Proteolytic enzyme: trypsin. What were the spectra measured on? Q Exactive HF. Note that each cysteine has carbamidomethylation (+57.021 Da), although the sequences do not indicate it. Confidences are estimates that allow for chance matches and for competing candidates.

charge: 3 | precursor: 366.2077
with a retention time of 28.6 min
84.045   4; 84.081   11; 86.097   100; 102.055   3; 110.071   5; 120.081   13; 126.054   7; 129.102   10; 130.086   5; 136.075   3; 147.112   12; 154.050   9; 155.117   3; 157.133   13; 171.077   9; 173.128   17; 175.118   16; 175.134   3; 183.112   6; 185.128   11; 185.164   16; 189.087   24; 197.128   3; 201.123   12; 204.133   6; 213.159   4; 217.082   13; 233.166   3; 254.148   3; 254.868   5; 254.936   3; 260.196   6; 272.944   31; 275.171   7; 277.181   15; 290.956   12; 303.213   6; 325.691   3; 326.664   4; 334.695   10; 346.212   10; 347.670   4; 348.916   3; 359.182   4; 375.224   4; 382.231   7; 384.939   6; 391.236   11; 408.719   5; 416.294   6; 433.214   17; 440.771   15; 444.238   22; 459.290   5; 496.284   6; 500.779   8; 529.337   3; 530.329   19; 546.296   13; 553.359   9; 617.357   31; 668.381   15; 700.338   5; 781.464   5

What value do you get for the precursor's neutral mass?
1095.601 Da, which is the difference m/z − 1.00728 multiplied by 3.

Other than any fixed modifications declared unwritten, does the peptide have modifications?
None to report.

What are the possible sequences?
SEVLDHIKR (confidence 99%)

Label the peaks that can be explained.
86.097 = imm(L/I) | 189.087 = a2 | 175.118 = y1 | 440.771 = y7++ | 277.181 = y4++ | 668.381 = y5 | 217.082 = b2 | 84.081 = imm(K-NH3) | 391.236 = y6++ | 334.695 = y5++ | 553.359 = y4 | 382.231 = y6-H2O++ | 416.294 = y3 | 303.213 = y2 | 496.284 = y8-H2O++ | 781.464 = y6 | 110.071 = imm(H) | 84.045 = imm(E-H2O) | 102.055 = imm(E) | 325.691 = y5-H2O++

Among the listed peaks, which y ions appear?
y1, y2, y3, y4, y5, y6 and y7.

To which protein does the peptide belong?
GTP cyclohydrolase 1 (folE, A0ABM5LY39), residues 180 to 188.

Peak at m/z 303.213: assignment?
What appears at m/z 303.213 is y2, namely the last 2 residues (KR), charge 1+.